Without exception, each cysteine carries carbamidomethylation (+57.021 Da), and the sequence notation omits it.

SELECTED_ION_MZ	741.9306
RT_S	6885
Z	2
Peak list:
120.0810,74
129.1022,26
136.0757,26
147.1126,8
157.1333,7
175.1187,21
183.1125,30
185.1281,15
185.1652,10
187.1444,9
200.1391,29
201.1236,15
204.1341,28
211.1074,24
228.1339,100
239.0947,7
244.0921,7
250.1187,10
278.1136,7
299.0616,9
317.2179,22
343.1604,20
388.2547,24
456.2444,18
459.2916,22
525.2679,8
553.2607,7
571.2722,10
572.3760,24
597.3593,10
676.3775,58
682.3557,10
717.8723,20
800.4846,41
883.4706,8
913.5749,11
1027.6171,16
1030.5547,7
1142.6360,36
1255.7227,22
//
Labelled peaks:
y1 147.1126
y2 204.1341
y3 317.2179
y4 388.2547
y5 459.2916
y6 572.3760
y8 800.4846
y9 913.5749
y10 1027.6171
y11 1142.6360
y12 1255.7227
b2 228.1339
b4 456.2444
y1-H2O 129.1022
y13-H2O(2+) 676.3775
b2-NH3 211.1074
b5-NH3 553.2607
a2 200.1391
internal-IA-CO 157.1333
internal-IA 185.1281
internal-NLD 343.1604
Peptide candidates:
#1 LNLDNIDIIAALGK [0.99]
Chemical formula: C66H115N17O21; Monoisotopic mass: 1481.8453 Da; Mass error: +0.9 ppm; Share of listed intensity explained: 65%; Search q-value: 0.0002; Species: Stylophora pistillata; Order taken from the database: L1-N2, D7-I8

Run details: The digest was prepared with trypsin. Spectrometer: Q Exactive HF.